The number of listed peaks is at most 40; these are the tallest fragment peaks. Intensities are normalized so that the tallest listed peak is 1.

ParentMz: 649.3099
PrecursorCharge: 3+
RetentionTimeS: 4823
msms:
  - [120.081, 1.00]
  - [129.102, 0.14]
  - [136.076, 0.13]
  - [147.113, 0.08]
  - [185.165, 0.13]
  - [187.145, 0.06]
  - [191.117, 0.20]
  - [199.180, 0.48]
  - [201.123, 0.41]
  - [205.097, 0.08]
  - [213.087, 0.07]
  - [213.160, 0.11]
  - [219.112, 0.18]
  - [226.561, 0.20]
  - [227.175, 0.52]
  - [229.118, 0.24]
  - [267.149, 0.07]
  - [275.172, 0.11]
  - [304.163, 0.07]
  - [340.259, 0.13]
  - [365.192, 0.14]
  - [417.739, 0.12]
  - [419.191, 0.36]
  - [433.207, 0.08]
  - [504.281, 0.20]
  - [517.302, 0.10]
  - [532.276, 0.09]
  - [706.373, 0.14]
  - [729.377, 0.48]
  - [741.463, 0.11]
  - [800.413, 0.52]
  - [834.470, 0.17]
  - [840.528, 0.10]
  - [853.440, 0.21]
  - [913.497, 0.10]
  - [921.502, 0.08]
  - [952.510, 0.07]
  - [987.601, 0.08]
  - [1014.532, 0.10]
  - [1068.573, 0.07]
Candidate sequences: {"FAFFGM(+15.99)GGYVFGTDKTGK": 0.90}
Mods: oxidation on M6; Formula: C92H128N20O25S; Theoretical neutral mass: 1944.9080 Da; Precursor error: -0.1 ppm; Share of listed intensity explained: 29%; Cleavages seen: 5 of 17; From protein: Maltose-binding periplasmic protein (Ferpe_0984, H9UC51); Taxon: Fervidobacterium pennivorans; Observed mass: 1944.908 Da; Residues whose order the peaks leave open: F1-A2, F3-Y9, G12-G17
Assignments: 147.113 [y1], 706.373 [y7], 853.440 [y8], 952.510 [y9], 219.112 [b2], 129.102 [y1-H2O], 191.117 [a2], 304.163 [internal VFG], 120.081 [imm(F)], 136.076 [imm(Y)]

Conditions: Sample species: Fervidobacterium pennivorans DSM 9078. Sample details: strain: DSM 9078; genome: CP003260. Proteins were digested with trypsin. Instrument = Orbitrap Exploris 480.